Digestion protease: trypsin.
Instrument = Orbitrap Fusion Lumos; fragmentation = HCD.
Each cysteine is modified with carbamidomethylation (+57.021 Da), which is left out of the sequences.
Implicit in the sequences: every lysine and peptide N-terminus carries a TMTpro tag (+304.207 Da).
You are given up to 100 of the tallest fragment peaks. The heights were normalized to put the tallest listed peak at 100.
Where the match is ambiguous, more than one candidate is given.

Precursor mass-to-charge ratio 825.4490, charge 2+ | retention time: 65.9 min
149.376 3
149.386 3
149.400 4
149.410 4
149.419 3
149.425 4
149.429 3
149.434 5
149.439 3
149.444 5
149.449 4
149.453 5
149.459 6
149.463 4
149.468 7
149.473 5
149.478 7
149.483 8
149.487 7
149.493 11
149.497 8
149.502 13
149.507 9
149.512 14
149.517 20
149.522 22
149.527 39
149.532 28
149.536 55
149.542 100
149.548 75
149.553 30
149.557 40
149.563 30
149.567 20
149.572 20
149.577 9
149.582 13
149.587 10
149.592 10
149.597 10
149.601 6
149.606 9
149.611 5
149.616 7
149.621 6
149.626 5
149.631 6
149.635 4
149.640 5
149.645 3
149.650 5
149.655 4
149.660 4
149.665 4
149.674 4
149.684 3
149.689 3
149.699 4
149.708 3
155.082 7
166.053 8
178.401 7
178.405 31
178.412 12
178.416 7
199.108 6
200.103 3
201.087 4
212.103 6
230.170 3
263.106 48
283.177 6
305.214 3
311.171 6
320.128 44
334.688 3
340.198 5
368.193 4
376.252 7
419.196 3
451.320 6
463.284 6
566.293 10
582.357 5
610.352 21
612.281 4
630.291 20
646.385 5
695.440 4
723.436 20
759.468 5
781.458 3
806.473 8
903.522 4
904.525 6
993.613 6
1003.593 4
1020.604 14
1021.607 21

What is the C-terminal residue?
Residue: methionine (M).

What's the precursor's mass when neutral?
1648.883 Da. Working: subtract the proton mass 1.00728 from the m/z, then multiply by 2.

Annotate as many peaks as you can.
ion	m/z
y1	166.053
y2-CH4SO	199.108
y2	263.106
intact tag	305.214
y3	320.128
b1	376.252
y4	419.196
b2	463.284
y7-CH4SO	566.293
a3	582.357
b3	610.352
y7	630.291
a4	695.440
b4	723.436
b5-H2O	806.473
b6-H2O	903.522
b7	1020.604

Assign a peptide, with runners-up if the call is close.
ASFITPVPGGVGPM(ox)
P(correct): 98%
Could also be: n/a

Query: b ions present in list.
b1, b2, b3, b4 and b7.

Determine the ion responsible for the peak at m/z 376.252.
The signal at m/z 376.252 is annotated b1: the first residue (A), charge 1+.